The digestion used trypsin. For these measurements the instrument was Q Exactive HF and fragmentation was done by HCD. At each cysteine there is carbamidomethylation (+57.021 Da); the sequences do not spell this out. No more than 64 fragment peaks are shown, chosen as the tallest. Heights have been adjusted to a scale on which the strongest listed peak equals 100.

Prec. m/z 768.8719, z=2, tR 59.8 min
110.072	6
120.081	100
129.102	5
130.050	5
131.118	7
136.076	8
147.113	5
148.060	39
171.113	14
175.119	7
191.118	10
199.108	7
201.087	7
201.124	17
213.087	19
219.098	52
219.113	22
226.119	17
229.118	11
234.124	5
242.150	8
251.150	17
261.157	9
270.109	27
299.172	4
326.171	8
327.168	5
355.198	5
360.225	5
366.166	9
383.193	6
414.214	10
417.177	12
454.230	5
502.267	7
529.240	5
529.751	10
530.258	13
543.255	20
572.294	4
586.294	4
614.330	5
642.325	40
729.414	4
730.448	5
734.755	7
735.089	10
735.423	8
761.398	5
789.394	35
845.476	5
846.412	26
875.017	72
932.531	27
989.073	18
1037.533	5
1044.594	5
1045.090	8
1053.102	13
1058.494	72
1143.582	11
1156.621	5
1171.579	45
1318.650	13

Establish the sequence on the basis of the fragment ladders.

The neutral mass is 1535.729 Da for the 2+ precursor at m/z 768.8719.

The y ions, taken from the C-terminus, build up from water plus a proton (19.018):
y1 148.060: +129.042 = E
y2 219.098: +71.038 = A
y3 366.166: +147.068 = F
Intact peptide (MH+) less the final y ion: 1170.57 = a stretch of undetermined residues

Beginning at a proton (1.007), read the b ions from the N-terminus:
b2 251.150: +250.143 = a gap that may be H + L/I (this step gives no order)
b3 414.214: +163.064 = Y
b4 543.255: +129.041 = E
b5 642.325: +99.070 = V
b6 789.394: +147.069 = F
b7 846.412: +57.018 = G
b9 1058.494: +212.082 = a gap that may be D + P (this step gives no order)
b10 1171.579: +113.085 = L/I
b11 1318.650: +147.071 = F
Last b -> MH+ - H2O (whole peptide): 200.08 = a gap that may be A + E (this step gives no order)

Together the steps give (250.143 Da)YEVFG(212.082 Da)LFAE, with each open stretch written as its mass. Each L may be isoleucine.

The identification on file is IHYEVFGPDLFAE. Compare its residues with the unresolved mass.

250.143 = IH (calculated 250.143)
212.082 = PD (calculated 212.080)
Peptide mass: 1535.730 Da (calculated).

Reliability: very strong
Interpreted peaks:
110.072  imm H
120.081  imm F
130.050  y1-H2O
136.076  imm Y
148.060  y1
191.118  internal FA-CO
201.087  y2-H2O
201.124  internal EV-CO
213.087  internal PD
219.098  y2
219.113  internal FA
229.118  internal EV
251.150  b2
270.109  internal GPD
326.171  internal PDL
366.166  y3
383.193  internal GPDL
414.214  b3
417.177  internal FGPD
529.240  internal HYEV
529.751  b9 2+
530.258  b9 2+ M+1
543.255  b4
586.294  b10 2+
614.330  a5
642.325  b5
761.398  a6
789.394  b6
846.412  b7
1058.494  b9
1143.582  a10
1171.579  b10
1318.650  b11
Probably co-isolated: TPQIDPILLRPVDDLELTVR, charge 3, m/z 768.44; its peaks: y1 175.119, b2 199.108, b3 327.168, y6 730.448, y7 845.476, y10 1156.621